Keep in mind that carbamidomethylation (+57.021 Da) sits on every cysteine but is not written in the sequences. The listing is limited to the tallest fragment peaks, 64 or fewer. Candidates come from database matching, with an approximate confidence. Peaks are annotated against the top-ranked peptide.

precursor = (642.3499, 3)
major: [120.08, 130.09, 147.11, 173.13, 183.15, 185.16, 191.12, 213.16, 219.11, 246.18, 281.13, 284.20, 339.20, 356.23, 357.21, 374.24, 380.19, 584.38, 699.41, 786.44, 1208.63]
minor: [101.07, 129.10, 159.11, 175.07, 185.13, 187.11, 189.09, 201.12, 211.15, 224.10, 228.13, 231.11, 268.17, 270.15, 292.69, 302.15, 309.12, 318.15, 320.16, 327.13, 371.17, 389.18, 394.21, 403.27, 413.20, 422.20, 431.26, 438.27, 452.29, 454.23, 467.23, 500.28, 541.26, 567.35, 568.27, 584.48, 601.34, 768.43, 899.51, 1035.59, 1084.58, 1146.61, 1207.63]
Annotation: -
Shortlist: unknown
Precursor neutral mass: 1924.028 Da

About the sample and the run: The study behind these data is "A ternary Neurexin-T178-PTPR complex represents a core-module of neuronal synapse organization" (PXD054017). The study's record names Mus musculus and Rattus norvegicus. The digest was prepared with trypsin.